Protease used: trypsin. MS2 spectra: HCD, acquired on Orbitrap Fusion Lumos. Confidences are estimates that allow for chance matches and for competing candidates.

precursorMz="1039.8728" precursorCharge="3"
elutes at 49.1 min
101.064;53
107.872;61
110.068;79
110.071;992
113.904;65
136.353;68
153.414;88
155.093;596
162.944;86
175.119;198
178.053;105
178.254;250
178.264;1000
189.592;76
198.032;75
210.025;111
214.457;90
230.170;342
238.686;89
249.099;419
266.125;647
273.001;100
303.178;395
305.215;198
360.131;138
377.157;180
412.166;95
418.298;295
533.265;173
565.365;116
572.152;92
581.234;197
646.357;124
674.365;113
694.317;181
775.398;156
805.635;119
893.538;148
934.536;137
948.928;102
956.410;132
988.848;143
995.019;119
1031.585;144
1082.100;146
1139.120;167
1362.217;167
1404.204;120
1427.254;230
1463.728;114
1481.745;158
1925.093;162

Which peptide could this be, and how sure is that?
1) HQEGEIFDTEK(+304.21)EK(+304.21)YEITEQR, 0.99

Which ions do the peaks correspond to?
Imm-H = 110.071; y1+ = 175.119; b2-NH3+ = 249.099; b2+ = 266.125; y2+ = 303.178; cleaved tag = 305.215; b3-H2O+ = 377.157; y4+ = 533.265; b5+ = 581.234; y5+ = 646.357; b6+ = 694.317; y6+ = 775.398; b8+ = 956.410; y13++ = 1139.120; y17++ = 1362.217; b19-NH3++ = 1463.728; y19-H2O++ = 1481.745

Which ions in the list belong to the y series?
y1, y2, y4, y5, y6, y13 and y17.

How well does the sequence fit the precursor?
The error is +1.7 ppm relative to the theoretical m/z of 1039.8710.

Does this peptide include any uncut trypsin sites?
Yes; the enzyme missed 2, after K11 and K13.

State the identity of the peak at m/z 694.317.
m/z 694.317 corresponds to b6+, i.e. the first 6 residues (HQEGEI), charge 1+.